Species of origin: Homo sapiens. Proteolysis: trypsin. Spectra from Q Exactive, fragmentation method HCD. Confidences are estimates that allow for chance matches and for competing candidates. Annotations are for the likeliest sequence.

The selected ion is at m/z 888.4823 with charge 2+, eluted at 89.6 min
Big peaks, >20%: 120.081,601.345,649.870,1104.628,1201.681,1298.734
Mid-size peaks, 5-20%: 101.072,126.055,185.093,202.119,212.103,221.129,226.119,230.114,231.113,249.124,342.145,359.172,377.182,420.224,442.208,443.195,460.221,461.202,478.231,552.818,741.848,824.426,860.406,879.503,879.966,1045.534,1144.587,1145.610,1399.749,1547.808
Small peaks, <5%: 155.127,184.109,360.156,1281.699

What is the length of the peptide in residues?
Its length is 15 residues.

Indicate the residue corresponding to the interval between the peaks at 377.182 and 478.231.
Gap 101.049: threonine (T), residue mass 101.048.

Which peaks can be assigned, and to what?
| m/z | ion |
|---|---|
| 155.127 | y1 +K[Label:13C(6)15N(2)] |
| 1104.628 | y9 |
| 552.818 | y9++ |
| 1201.681 | y10 +P |
| 601.345 | y10++ |
| 1298.734 | y11 +P |
| 649.870 | y11++ |
| 230.114 | b2 +QT |
| 377.182 | b3 +F |
| 478.231 | b4 +T |
| 1281.699 | y11-NH3 |
| 212.103 | b2-H2O |
| 359.172 | b3-H2O |
| 360.156 | b3-NH3 |
| 460.221 | b4-H2O |
| 461.202 | b4-NH3 |
| 101.072 | a1 |
| 202.119 | a2 |
| 879.966 | parent-NH3++ |
| 221.129 | TF-CO internal |
| 226.119 | PQ internal |
| 231.113 | TF-H2O internal |
| 249.124 | TF internal |
| 420.224 | PPPQ internal |
| 120.081 | immonium F |

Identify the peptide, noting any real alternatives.
- QTFTPPPQLQQQQVK[Label:13C(6)15N(2)], probability 0.99

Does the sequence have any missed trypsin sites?
No site was missed.